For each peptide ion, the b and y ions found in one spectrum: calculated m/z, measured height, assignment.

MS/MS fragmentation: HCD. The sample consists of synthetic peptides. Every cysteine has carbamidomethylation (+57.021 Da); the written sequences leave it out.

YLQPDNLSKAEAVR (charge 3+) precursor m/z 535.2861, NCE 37
175.119; 300 "y1"
274.187; 60 "y2"
277.155; 200 "b2"
337.203; 50 "y6^2+"
345.224; 290 "y3"
380.719; 80 "y7^2+"
405.213; 50 "b3"
474.267; 260 "y4"
494.283; 180 "y9^2+"
545.304; 719 "y5"
551.796; 180 "y10^2+"
600.323; 599 "y11^2+"
673.399; 380 "y6"
760.431; 999 "y7"
873.515; 210 "y8"
987.558; 170 "y9"
1102.585; 210 "y10"
1199.638; 120 "y11"

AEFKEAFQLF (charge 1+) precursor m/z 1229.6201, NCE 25
201.087; 60 "b2"
348.155; 110 "b3"
476.250; 200 "b4"
605.293; 380 "b5"
676.330; 519 "b6"
754.377; 50 "y6"
823.398; 579 "b7"
882.472; 110 "y7"
951.457; 599 "b8"
1029.540; 210 "y8"
1064.541; 999 "b9"

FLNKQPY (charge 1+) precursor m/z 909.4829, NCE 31
182.081; 100 "y1"
261.160; 230 "b2"
279.134; 80 "y2"
375.203; 220 "b3"
407.193; 10 "y3"
503.298; 230 "b4"
535.287; 30 "y4"
631.356; 999 "b5"
728.409; 20 "b6"

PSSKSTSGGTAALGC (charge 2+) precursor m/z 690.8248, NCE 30
179.048; 659 "y1"
185.092; 50 "b2"
236.070; 999 "y2"
272.124; 30 "b3"
349.154; 380 "y3"
400.219; 90 "b4"
420.191; 130 "y4"
445.714; 60 "b10^2+"
481.233; 270 "b11^2+"
487.251; 40 "b5"
491.228; 40 "y5"
516.751; 380 "b12^2+"
573.293; 110 "b13^2+"
588.299; 70 "b6"
601.804; 70 "b14^2+"
675.331; 50 "b7"
706.319; 30 "y8"
732.352; 40 "b8"
789.374; 60 "b9"
890.421; 80 "b10"
961.458; 180 "b11"
1032.496; 470 "b12"
1145.580; 320 "b13"
1196.558; 40 "y13"
1202.601; 130 "b14"
1283.590; 40 "y14"

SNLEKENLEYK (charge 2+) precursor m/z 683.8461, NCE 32
147.113; 450 "y1"
202.082; 999 "b2"
310.176; 689 "y2"
315.166; 270 "b3"
439.219; 80 "y3"
444.209; 80 "b4"
462.245; 40 "y7^2+"
526.767; 50 "y8^2+"
552.303; 70 "y4"
583.309; 110 "y9^2+"
640.330; 80 "y10^2+"
666.346; 180 "y5"
701.346; 100 "b6"
795.388; 310 "y6"
815.389; 120 "b7"
923.483; 350 "y7"
928.473; 110 "b8"
1052.526; 280 "y8"
1057.516; 150 "b9"
1165.610; 130 "y9"
1220.579; 70 "b10"

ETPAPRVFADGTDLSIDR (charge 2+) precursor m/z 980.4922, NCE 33
175.119; 721 "y1"
490.262; 111 "y4"
603.346; 999 "y5"
865.447; 222 "y16^2+"
876.442; 999 "y8"
915.971; 666 "y17^2+"
991.469; 55 "y9"
1062.506; 166 "y10"
1084.542; 777 "b10"
1209.575; 222 "y11"
1308.643; 111 "y12"
1357.638; 500 "b13"
1785.865; 222 "b17"

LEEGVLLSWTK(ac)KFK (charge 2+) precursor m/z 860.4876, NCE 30
147.113; 70 "y1"
243.134; 420 "b2"
294.181; 160 "y2"
372.177; 110 "b3"
422.276; 120 "y3"
429.198; 200 "b4"
483.774; 10 "y7^2+"
528.266; 290 "b5"
540.316; 40 "y8^2+"
592.382; 140 "y4"
596.858; 130 "y9^2+"
641.350; 210 "b6"
646.392; 40 "y10^2+"
674.903; 220 "y11^2+"
693.429; 180 "y5"
739.424; 519 "y12^2+"
754.435; 70 "b7"
803.946; 190 "y13^2+"
841.467; 10 "b8"
879.509; 280 "y6"
966.541; 999 "y7"
1079.625; 719 "y8"
1192.709; 899 "y9"
1291.777; 100 "y10"
1348.799; 180 "y11"
1477.841; 180 "y12"
1573.862; 30 "b13"

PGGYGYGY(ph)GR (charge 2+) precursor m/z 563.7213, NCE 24
155.081; 230 "b2"
175.119; 150 "y1"
212.103; 260 "b3"
232.140; 70 "y2"
375.166; 350 "b4"
432.188; 170 "b5"
458.173; 30 "y7^2+"
475.170; 40 "y3"
486.684; 30 "y8^2+"
532.192; 500 "y4"
595.251; 210 "b6"
695.255; 300 "y5"
752.276; 999 "y6"
895.302; 30 "b8"
915.340; 240 "y7"
972.361; 380 "y8"
1029.383; 649 "y9"

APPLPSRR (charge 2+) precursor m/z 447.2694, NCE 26
169.097; 330 "b2"
175.119; 210 "y1"
258.156; 10 "y4^2+"
266.150; 180 "b3"
363.224; 280 "y6^2+"
379.234; 110 "b4"
411.751; 999 "y7^2+"
515.305; 450 "y4"
628.389; 100 "y5"
719.420; 100 "b7"
725.442; 949 "y6"

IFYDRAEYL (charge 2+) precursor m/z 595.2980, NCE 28
132.102; 80 "y1"
261.160; 200 "b2"
295.165; 130 "y2"
448.219; 30 "b7^2+"
538.756; 10 "y8^2+"
651.346; 40 "y5"
695.351; 20 "b5"
766.388; 140 "b6"
895.431; 310 "b7"
929.436; 999 "y7"
1058.494; 130 "b8"
1076.505; 350 "y8"

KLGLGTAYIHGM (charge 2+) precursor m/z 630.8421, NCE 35
150.058; 185 "y1"
207.080; 43 "y2"
242.186; 157 "b2"
299.208; 43 "b3"
344.139; 999 "y3"
412.292; 57 "b4"
457.223; 143 "y4"
469.313; 29 "b5"
527.806; 171 "b10^2+"
556.317; 100 "b11^2+"
570.361; 29 "b6"
620.286; 86 "y5"
641.398; 71 "b7"
691.323; 57 "y6"
792.371; 43 "y7"
804.461; 214 "b8"
849.392; 128 "y8"
917.545; 371 "b9"
962.476; 29 "y9"
1019.498; 228 "y10"
1132.582; 100 "y11"

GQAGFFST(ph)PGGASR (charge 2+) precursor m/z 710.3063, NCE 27
175.119; 80 "y1"
186.087; 440 "b2"
257.124; 200 "b3"
262.151; 80 "y2"
314.146; 90 "b4"
390.210; 70 "y4"
447.231; 30 "y5"
461.214; 150 "b5"
480.203; 60 "y9^2+"
544.284; 999 "y6"
553.737; 30 "y10^2+"
608.283; 150 "b6"
617.766; 170 "y12^2+"
725.298; 100 "y7"
812.330; 569 "y8"
959.398; 649 "y9"
1106.467; 210 "y10"
1163.488; 350 "y11"
1234.525; 260 "y12"